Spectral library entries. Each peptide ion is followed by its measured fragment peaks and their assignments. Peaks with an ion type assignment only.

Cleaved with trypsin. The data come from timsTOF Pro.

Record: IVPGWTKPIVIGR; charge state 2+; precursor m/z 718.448
1223.731 | 999 (y11)
1435.884 | 361 (precursor)
654.431 | 120 (y6)
883.573 | 62 (y8)
1322.798 | 54 (y12)
570.306 | 47 (int. PGWTK)
782.528 | 39 (y7)
1069.652 | 33 (y9)
564.347 | 20 (y10++ M+1)
603.362 | 17 (y11-H2O++)
563.842 | 17 (y10++)
442.209 | 12 (int. PGWT)
557.384 | 11 (y5)
Certainty: very strong

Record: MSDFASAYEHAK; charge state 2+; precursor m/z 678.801
876.424 | 999 (y8)
805.389 | 938 (y7)
1226.551 | 562 (y11 M+1)
718.356 | 498 (y6)
1225.551 | 447 (y11)
647.315 | 432 (y5)
1023.492 | 354 (y9)
1138.513 | 262 (y10)
613.281 | 255 (y11++)
334.111 | 239 (b3)
484.254 | 227 (y4)
350.136 | 131 (int. SDF)
355.211 | 116 (y3)
501.210 | 86 (int. AYEH)
421.173 | 85 (int. SDFA)
858.418 | 77 (y8-H2O)
316.097 | 74 (b3-H2O)
639.242 | 53 (b6)
Certainty: very strong

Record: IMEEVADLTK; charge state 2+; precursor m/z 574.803
904.465 | 999 (y8)
775.422 | 530 (y7)
1035.509 | 458 (y9)
646.378 | 321 (y6)
547.308 | 278 (y5)
886.453 | 196 (y8-H2O)
476.272 | 149 (y4)
361.246 | 96 (y3)
503.216 | 65 (b4)
401.205 | 63 (int. ADLT)
358.160 | 54 (int. EEV)
248.161 | 53 (y2)
415.181 | 53 (int. EVAD)
390.134 | 51 (int. MEE)
374.175 | 48 (b3)
518.252 | 47 (y9++)
788.353 | 46 (b7)
529.295 | 41 (y5-H2O)
489.202 | 39 (int. MEEV)
757.410 | 34 (y7-H2O)
245.132 | 33 (b2)
340.153 | 28 (int. EEV-H2O)
1017.494 | 23 (y9-H2O)
300.158 | 23 (int. EVA)
Certainty: strong

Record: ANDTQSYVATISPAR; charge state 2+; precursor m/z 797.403
715.412 | 999 (y7)
1593.796 | 847 (precursor)
814.483 | 756 (y8)
644.376 | 601 (y6)
977.544 | 469 (y9)
1064.583 | 463 (y10)
430.243 | 462 (y4)
530.224 | 356 (b5)
780.324 | 262 (b7)
343.212 | 238 (y3)
402.163 | 211 (b4)
543.326 | 206 (y5)
879.388 | 185 (b8)
301.112 | 180 (b3)
617.253 | 140 (b6)
1192.639 | 117 (y11)
950.426 | 101 (b9)
599.243 | 90 (b6-H2O)
384.154 | 87 (b4-H2O)
512.211 | 78 (b5-H2O)
1164.563 | 77 (b11)
861.378 | 72 (b8-H2O)
1174.636 | 69 (y11-H2O)
589.265 | 65 (a6)
638.830 | 54 (y12-NH3++)
1146.540 | 54 (b11-H2O)
Certainty: very strong

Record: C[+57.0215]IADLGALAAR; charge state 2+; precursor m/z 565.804
857.486 | 999 (y9)
671.421 | 551 (y7)
558.337 | 513 (y6)
786.449 | 403 (y8)
246.130 | 321 (a2)
274.123 | 71 (b2)
501.316 | 61 (y5)
970.574 | 57 (y10)
357.177 | 56 (int. ADLG)
345.160 | 49 (b3)
430.275 | 47 (y4)
460.188 | 46 (b4)
286.140 | 38 (int. DLG)
839.478 | 34 (y9-H2O)
317.192 | 28 (y3)
355.235 | 20 (int. LGAL)
840.455 | 20 (y9-NH3)
242.150 | 11 (int. LGA)
952.558 | 10 (y10-H2O)
Certainty: very strong